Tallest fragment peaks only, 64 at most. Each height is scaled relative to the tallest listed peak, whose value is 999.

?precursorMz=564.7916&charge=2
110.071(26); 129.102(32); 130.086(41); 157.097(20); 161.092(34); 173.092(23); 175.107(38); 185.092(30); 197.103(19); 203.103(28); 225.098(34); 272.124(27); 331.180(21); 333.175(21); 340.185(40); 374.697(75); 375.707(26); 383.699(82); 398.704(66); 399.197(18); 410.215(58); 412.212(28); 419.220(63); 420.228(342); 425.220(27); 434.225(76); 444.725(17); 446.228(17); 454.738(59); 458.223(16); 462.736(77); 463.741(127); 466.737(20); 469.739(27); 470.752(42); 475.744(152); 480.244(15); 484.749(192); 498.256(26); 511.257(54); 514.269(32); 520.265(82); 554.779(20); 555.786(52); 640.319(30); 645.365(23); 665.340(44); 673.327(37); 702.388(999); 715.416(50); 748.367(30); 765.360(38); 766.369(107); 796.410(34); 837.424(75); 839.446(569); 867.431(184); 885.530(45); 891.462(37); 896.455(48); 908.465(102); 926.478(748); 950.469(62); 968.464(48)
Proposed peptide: TTSHGRVGATAA
Probability correct: 99%
Modifications: none
Chemical formula: C45H77N17O17
Bond coverage: 10 of 11
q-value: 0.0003
Observed mass: 1127.569 Da
Peptide ends: one end was not made by the enzyme
Peak identities: 161.092 y2, 333.175 y4, 645.365 y7, 702.388 y8, 839.446 y9, 420.228 y9++, 926.478 y10, 463.741 y10++, 514.269 y11++, 203.103 b2, 640.319 b6, 796.410 b8, 398.704 b8++, 867.431 b9, 434.225 b9++, 484.749 b10++, 520.265 b11++, 908.465 y10-H2O, 454.738 y10-H2O++, 185.092 b2-H2O, 272.124 b3-H2O, 425.220 b9-H2O++, 950.469 b10-H2O, 475.744 b10-H2O++, 511.257 b11-H2O++, 175.107 a2, 555.786 precursor-H2O++, 129.102 int(VG-CO), 157.097 int(VG), 173.092 int(AT), 197.103 int(SH-CO), 225.098 int(SH), 110.071 imm(H)

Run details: Taxonomy: Mus musculus. The protease used was trypsin. These spectra were measured on Q Exactive.